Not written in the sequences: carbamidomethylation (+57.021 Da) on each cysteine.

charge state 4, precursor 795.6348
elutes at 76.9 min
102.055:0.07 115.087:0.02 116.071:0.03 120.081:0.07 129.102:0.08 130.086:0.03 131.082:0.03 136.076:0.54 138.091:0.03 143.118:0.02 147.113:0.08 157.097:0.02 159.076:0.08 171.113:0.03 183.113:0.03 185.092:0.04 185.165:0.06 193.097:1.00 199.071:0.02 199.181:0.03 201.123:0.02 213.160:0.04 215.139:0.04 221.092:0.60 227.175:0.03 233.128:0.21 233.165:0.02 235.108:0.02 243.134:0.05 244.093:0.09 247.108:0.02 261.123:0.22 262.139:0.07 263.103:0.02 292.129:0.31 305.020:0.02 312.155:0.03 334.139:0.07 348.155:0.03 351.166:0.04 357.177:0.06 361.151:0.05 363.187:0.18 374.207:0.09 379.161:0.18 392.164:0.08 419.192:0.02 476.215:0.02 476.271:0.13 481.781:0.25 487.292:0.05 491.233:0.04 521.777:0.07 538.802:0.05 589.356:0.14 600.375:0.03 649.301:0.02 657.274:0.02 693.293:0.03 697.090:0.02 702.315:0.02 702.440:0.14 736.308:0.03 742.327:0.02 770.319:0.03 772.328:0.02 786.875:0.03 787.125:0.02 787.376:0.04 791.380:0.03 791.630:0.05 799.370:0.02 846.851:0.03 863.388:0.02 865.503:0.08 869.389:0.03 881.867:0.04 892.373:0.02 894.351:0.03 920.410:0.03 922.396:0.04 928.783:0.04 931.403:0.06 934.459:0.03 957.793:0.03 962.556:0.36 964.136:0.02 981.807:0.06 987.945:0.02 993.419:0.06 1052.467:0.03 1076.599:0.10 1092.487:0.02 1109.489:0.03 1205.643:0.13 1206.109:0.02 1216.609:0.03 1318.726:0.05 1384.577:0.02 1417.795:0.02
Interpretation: GYASPYMVTDSDKM(ox)EAVLENPYILITDK (firm, 98%)
Modified residues: oxidation on M14
Theoretical neutral mass: 3178.5090 Da
Error: +0.3 ppm
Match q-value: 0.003
Measured neutral mass: 3178.510 Da
Identified fragments: 102.055 is immonium E; 129.102 is y1-H2O; 130.086 is y1-NH3; 131.082 is int(AS-CO); 136.076 is immonium Y; 143.118 is int(AV-CO); 147.113 is y1; 157.097 is int(SP-CO); 159.076 is int(AS); 171.113 is int(AV); 183.113 is int(VT-H2O); 185.092 is int(SP); 185.165 is int(VL-CO); 193.097 is a2; 199.181 is int(IL-CO); 201.123 is int(VT); 213.160 is int(VL); 215.139 is int(IT); 221.092 is b2; 227.175 is int(IL); 233.128 is int(PY-CO); 235.108 is int(YA); 243.134 is int(LE); 244.093 is int(EN); 261.123 is int(PY); 262.139 is y2; 292.129 is b3; 348.155 is int(SPY); 351.166 is a4; 357.177 is int(LEN); 361.151 is b4-H2O; 363.187 is y3; 374.207 is int(PYI); 379.161 is b4; 392.164 is int(PYM); 419.192 is int(YASP); 476.215 is b5; 476.271 is y4; 481.781 is y8 2+; 487.292 is int(PYIL); 491.233 is int(PYMV); 538.802 is y9 2+; 589.356 is y5; 600.375 is int(PYILI); 702.440 is y6; 742.327 is a7; 770.319 is b7; 791.380 is prec-NH3 4+; 791.630 is prec-NH3 4+ 13C; 865.503 is y7; 869.389 is b8; 881.867 is b16 2+; 922.396 is b17-H2O 2+; 931.403 is b17 2+; 934.459 is y24 3+; 962.556 is y8; 987.945 is b18 2+; 1052.467 is b19 2+; 1076.599 is y9; 1109.489 is b20 2+; 1205.643 is y10; 1318.726 is y11; 1417.795 is y12

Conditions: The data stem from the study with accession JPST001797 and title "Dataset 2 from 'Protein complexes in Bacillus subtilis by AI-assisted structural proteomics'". Material from Bacillus subtilis subsp. subtilis str. 168 was analysed. Conditions of this sample: strain: 168; material: cell debris (insoluble fraction); treatment: in-cell crosslinking with DSSO; fraction: SCX 1, SEC 6. Digestion enzyme: trypsin. Spectra were acquired on Q Exactive HF.